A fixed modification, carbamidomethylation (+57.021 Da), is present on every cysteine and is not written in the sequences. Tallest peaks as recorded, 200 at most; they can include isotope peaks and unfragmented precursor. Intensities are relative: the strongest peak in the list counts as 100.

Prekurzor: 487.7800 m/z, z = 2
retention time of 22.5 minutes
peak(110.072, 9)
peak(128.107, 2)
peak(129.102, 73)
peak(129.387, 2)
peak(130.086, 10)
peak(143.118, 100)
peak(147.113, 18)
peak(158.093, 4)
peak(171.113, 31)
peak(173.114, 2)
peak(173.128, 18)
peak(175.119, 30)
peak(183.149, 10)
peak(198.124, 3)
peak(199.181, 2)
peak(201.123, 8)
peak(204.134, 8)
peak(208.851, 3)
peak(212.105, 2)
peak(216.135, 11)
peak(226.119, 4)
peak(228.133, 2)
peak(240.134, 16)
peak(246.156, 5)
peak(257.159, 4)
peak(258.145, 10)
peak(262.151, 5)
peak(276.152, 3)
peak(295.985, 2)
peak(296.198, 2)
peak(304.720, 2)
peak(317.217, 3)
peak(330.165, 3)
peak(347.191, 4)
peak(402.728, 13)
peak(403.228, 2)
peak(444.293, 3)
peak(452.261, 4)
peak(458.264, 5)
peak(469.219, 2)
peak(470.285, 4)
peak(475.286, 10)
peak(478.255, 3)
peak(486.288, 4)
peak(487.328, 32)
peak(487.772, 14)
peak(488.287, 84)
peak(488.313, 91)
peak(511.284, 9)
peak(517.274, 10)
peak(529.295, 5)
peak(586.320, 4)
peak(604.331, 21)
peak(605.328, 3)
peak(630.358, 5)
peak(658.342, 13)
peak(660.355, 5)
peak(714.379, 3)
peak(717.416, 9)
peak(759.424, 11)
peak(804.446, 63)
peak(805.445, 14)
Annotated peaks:
  147.113 y1 +K
  276.152 y2 +E
  347.191 y3 +A
  475.286 y4 +K
  604.331 y5 +E
  717.416 y6 +I
  804.446 y7 +S
  402.728 y7^2+
  452.261 y8^2+ +V
  171.113 b2 +AV
  258.145 b3 +S
  129.102 y1-18
  130.086 y1-17
  330.165 y3-17
  458.264 y4-17
  586.320 y5-18
  240.134 b3-18
  143.118 a2
  173.128 int(SI-28)
  201.123 int(SI)
  403.228 y7^2+ iso1
  805.445 y7 iso1
Best hit: AVSIEKAEK - 99%
Mods: none
Formula: C42H75N11O15
Theoretical neutral mass: 973.5444 Da
Mass error: +1.1 ppm
Share of listed intensity explained: 51%
Bond coverage: 8 of 8
Protein match: Sickle tail protein homolog (KIAA1217, Q5T5P2)
Species: Homo sapiens
Measured neutral mass: 973.545 Da
Order taken from the database: none

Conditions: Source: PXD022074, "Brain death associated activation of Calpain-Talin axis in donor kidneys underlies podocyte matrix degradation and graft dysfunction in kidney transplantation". Organism: Homo sapiens. Sample conditions: run type: fraction series; material: kidney cortex biopsy, pooled; fraction: gel slice 06. Digestion enzyme: trypsin. The peptides were measured on Q Exactive HF.